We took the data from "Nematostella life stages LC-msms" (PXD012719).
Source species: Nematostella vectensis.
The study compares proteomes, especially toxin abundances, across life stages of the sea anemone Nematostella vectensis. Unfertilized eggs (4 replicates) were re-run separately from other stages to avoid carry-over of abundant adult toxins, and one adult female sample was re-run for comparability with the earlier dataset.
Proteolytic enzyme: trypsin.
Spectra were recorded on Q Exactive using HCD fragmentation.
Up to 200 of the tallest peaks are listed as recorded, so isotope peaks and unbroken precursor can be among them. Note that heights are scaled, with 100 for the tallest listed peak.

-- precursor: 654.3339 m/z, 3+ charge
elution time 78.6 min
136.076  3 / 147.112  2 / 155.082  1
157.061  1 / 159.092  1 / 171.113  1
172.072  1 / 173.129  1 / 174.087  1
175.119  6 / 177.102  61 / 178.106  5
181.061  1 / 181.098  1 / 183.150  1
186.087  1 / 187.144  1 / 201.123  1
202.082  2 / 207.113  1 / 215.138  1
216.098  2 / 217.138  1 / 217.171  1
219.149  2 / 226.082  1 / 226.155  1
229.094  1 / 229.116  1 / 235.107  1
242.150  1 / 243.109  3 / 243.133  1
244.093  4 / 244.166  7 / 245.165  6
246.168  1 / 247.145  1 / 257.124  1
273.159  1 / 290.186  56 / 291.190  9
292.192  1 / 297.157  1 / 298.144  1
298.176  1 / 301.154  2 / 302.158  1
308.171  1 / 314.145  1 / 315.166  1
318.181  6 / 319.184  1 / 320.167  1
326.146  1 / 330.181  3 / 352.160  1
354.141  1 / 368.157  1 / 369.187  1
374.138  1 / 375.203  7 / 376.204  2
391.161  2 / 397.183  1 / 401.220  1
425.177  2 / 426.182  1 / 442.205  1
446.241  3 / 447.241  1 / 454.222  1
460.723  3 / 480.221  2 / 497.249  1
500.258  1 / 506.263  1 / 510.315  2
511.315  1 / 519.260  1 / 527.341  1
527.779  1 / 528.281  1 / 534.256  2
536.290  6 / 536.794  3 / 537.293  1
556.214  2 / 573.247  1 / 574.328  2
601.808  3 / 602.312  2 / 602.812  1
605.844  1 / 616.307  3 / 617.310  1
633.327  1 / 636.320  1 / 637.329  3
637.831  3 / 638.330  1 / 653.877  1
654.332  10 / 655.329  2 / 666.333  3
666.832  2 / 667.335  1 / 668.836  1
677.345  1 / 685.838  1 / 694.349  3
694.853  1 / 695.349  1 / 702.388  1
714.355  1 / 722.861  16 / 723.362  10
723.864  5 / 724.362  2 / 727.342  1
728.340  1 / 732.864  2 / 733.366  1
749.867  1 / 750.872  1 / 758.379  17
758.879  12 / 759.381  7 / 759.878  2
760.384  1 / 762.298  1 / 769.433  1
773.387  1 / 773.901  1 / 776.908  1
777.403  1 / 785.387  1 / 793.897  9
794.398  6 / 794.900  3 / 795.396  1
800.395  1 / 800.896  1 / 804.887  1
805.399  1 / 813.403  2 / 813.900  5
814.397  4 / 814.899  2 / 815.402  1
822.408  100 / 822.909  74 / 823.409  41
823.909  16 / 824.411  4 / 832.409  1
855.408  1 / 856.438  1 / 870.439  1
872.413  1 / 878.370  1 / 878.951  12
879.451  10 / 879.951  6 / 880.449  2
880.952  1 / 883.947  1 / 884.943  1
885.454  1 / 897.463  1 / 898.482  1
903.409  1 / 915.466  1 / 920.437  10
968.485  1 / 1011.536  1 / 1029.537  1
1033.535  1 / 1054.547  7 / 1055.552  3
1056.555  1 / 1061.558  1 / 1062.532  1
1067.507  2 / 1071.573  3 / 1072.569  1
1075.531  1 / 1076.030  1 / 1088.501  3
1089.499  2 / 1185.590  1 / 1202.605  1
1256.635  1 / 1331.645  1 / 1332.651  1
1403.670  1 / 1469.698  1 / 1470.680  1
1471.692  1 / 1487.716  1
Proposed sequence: [Carbamidomethyl]-FLGAAGNAMPTSC[Carbamidomethyl]VPVRR
Reliability: probable, 85%
Alternatives: another sequence or form [unlikely, 15%]
Modified residues: carbamidomethylation on the N-terminus and carbamidomethylation on C13
Elemental formula: C83H137N27O24S2
Precursor error: +1.4 ppm
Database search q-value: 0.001
Peak assignments:
m/z 171.113: internal-LG
m/z 172.072: internal-GN
m/z 175.119: y1
m/z 177.102: a1
m/z 178.106: a1 isotope
m/z 186.087: internal-NA
m/z 242.150: internal-LGA
m/z 243.109: internal-AGN
m/z 257.124: internal-GAAG
m/z 290.186: a2
m/z 291.190: a2 isotope
m/z 292.192: a2 2nd isotope
m/z 314.145: internal-AAGN
m/z 318.181: b2
m/z 319.184: b2 isotope
m/z 375.203: b3
m/z 376.204: b3 isotope
m/z 446.241: b4
m/z 447.241: b4 isotope
m/z 510.315: y4-NH3
m/z 511.315: y4-NH3 isotope
m/z 527.341: y4
m/z 527.779: y9-NH3++
m/z 528.281: y9-NH3++ isotope
m/z 536.290: y9++
m/z 536.794: y9++ isotope
m/z 537.293: y9++ 2nd isotope
m/z 601.808: y10++
m/z 602.312: y10++ isotope
m/z 602.812: y10++ 2nd isotope
m/z 637.329: y11++
m/z 637.831: y11++ isotope
m/z 638.330: y11++ 2nd isotope
m/z 654.332: prec+++
m/z 685.838: y12-NH3++
m/z 694.349: y12++
m/z 694.853: y12++ isotope
m/z 695.349: y12++ 2nd isotope
m/z 722.861: y13++
m/z 723.362: y13++ isotope
m/z 723.864: y13++ 2nd isotope
m/z 724.362: y13++ 3rd isotope
m/z 749.867: y14-NH3++
m/z 758.379: y14++
m/z 758.879: y14++ isotope
m/z 759.381: y14++ 2nd isotope
m/z 759.878: y14++ 3rd isotope
m/z 785.387: y15-NH3++
m/z 793.897: y15++
m/z 794.398: y15++ isotope
m/z 794.900: y15++ 2nd isotope
m/z 795.396: y15++ 3rd isotope
m/z 813.403: y16-H2O++
m/z 813.900: y16-NH3++
m/z 814.397: y16-NH3++ isotope
m/z 814.899: y16-NH3++ 2nd isotope
m/z 815.402: y16-NH3++ 3rd isotope
m/z 822.408: y16++
m/z 822.909: y16++ isotope
m/z 823.409: y16++ 2nd isotope
m/z 823.909: y16++ 3rd isotope
m/z 856.438: y7-NH3
m/z 870.439: y17-NH3++
m/z 872.413: b9-H2O
m/z 878.951: y17++
m/z 879.451: y17++ isotope
m/z 879.951: y17++ 2nd isotope
m/z 880.449: y17++ 3rd isotope
m/z 884.943: b17-H2O++
m/z 1054.547: y9-NH3
m/z 1055.552: y9-NH3 isotope
m/z 1056.555: y9-NH3 2nd isotope
m/z 1071.573: y9
m/z 1072.569: y9 isotope
m/z 1185.590: y10-NH3
m/z 1202.605: y10